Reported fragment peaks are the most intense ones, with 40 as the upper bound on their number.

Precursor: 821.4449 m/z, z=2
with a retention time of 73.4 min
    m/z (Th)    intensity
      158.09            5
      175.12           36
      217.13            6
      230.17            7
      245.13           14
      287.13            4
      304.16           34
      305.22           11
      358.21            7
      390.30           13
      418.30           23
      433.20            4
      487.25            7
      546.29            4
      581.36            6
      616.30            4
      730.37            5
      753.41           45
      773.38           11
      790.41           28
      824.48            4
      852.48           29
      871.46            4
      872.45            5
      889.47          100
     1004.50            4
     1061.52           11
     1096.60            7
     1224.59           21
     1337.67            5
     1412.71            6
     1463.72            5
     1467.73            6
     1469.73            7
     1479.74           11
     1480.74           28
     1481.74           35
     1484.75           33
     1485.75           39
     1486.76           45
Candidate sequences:
1. [TMTpro]-LYGDVPFIEER | 99%
Mods: a TMTpro tag on the N-terminus; Explained intensity: 66%; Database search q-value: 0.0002; Taxon: Homo sapiens; Precursor neutral mass: 1640.875 Da
Explained peaks: y1-NH3 = 158.09 | y1 = 175.12 | int PF-CO = 217.13 | int PF = 245.13 | y2-NH3 = 287.13 | y2 = 304.16 | whole tag = 305.22 | int PFI = 358.21 | a1 = 390.30 | b1 = 418.30 | y3 = 433.20 | int PFIE = 487.25 | y4 = 546.29 | b2 = 581.36 | int PFIEE = 616.30 | b4 = 753.41 | y6-NH3 = 773.38 | y6 = 790.41 | a5 = 824.48 | b5 = 852.48 | y7-H2O = 871.46 | y7-NH3 = 872.45 | y7 = 889.47 | y8 = 1004.50 | y9 = 1061.52 | b7 = 1096.60 | y10 = 1224.59

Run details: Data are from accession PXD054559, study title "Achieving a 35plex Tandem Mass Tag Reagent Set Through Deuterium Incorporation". This sample is of Homo sapiens origin. Sample details: material: cells. Protein digestion was performed with trypsin. Peptides were fragmented with HCD.